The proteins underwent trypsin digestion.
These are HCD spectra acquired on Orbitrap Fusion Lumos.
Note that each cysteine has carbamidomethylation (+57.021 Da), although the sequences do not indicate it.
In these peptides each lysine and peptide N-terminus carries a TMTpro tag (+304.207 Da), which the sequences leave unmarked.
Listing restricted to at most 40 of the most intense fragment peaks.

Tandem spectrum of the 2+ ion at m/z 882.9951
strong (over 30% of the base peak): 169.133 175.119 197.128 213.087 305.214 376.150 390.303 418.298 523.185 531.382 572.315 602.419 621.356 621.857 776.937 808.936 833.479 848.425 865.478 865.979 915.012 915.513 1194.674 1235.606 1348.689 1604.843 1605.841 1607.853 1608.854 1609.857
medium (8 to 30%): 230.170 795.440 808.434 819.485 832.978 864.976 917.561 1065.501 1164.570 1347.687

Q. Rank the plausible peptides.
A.
1. ILAVTDFEPTQAR, secure

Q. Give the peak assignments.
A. 418.298 is b1+ | 848.425 is y7+ | 572.315 is y5+ | 602.419 is b3+ | 390.303 is a1+ | 305.214 is intact tag | 531.382 is b2+ | 175.119 is y1+ | 917.561 is b6+ | 1347.687 is y12+

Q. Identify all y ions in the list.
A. y1, y5, y7 and y12.

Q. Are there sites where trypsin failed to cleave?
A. None.

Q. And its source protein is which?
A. Endoplasmic reticulum aminopeptidase 2 (ERAP2, Q6P179), residues 193 to 205.

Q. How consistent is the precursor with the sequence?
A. The mass error is +0.8 ppm, as the calculated m/z is 882.9944.